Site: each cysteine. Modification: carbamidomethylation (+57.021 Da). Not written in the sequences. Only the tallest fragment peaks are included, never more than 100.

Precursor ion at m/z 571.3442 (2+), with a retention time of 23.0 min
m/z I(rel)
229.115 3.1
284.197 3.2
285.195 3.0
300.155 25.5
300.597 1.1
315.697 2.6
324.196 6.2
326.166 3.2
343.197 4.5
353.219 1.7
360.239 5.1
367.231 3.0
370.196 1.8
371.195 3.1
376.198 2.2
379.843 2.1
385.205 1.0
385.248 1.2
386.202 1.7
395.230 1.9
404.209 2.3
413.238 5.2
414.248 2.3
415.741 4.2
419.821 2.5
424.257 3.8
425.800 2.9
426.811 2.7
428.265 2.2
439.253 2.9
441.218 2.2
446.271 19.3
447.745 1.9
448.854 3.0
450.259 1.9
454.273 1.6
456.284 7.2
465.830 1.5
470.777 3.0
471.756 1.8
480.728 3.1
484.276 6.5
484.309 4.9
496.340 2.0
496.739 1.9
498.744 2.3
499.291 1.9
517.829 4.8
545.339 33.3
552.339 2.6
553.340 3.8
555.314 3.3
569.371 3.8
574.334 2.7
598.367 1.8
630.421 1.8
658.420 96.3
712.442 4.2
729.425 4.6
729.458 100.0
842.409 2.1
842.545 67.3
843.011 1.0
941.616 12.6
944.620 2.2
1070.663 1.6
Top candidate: AEVLAIVSALR
Certainty: very likely, 90%
Mods: none; Elemental formula: C51H92N14O15; Protein's organism: Akkermansia muciniphila; Precursor neutral mass: 1140.674 Da; Residues whose order the peaks leave open: S8-R11
Matched peaks: internal VLA at 284.197; b3 at 300.155; b4-H2O at 395.230; b4 at 413.238; y4-H2O at 428.265; y4 at 446.271; a5 at 456.284; b5 at 484.276; y5 at 545.339; y6 at 658.420; y7 at 729.458; y8 at 842.545; y9 at 941.616; y10 at 1070.663

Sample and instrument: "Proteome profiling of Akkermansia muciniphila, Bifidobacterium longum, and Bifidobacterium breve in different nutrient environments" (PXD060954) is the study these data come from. This sample is of Akkermansia muciniphila ATCC BAA-835 origin. Experimental condition: strain: ATCC BAA-835; treatment: monoculture; medium: BHI base medium; material: cell pellet; time: 24 h. Proteolysis was carried out with trypsin. Mass spectrometer used: timsTOF Pro.